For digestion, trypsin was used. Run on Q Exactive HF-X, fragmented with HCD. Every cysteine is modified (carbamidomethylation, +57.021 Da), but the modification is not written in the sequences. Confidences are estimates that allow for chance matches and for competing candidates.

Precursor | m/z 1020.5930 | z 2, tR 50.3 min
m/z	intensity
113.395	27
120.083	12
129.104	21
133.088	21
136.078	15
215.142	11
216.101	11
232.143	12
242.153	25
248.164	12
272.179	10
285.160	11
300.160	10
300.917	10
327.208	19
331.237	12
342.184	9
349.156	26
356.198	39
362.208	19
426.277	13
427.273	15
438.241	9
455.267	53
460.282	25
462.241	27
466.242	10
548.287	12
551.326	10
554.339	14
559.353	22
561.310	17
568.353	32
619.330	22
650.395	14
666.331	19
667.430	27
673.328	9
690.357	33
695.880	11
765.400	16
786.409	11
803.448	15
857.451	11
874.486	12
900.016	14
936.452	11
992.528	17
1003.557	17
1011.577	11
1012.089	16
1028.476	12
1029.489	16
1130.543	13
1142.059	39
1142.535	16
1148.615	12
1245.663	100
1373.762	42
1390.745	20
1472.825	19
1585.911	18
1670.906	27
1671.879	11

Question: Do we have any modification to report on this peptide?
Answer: No modifications to list.

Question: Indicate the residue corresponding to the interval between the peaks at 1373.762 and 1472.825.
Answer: The gap equals 99.063 and corresponds to valine (V), which has a residue mass of 99.068.

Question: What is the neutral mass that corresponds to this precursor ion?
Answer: By the relation M = (m/z − 1.00728) × 2, M is 2039.171 Da.

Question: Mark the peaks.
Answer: 248.16 is y2; 362.21 is y3; 548.29 is y4; 619.33 is y5; 936.45 is y8; 1148.62 is y10; 1245.66 is y11; 1373.76 is y12; 1472.83 is y13; 1585.91 is y14; 900.02 is y16(2+); 242.15 is b2; 356.20 is b3; 455.27 is b4; 568.35 is b5; 667.43 is b6; 129.10 is y1-H2O; 438.24 is b4-NH3; 551.33 is b5-NH3; 650.40 is b6-NH3; 427.27 is a4; 1011.58 is precursor-H2O(2+); 1012.09 is precursor-NH3(2+); 327.21 is int NVL; 342.18 is int QNV; 426.28 is int NVLV

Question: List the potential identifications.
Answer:
1. IQNVLVKPIVTTDAWNTK (0.99)

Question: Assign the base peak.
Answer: Peak m/z 1245.663 -> y11: the last 11 residues (PIVTTDAWNTK), charge 1+.

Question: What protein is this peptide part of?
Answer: YqeG family HAD IIIA-type phosphatase (MX635_06545, A0AAW8R8E4, Carnobacterium divergens), residues 131 to 148 (other genes whose proteins hold it: 1).

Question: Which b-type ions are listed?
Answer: b2, b3, b4, b5 and b6.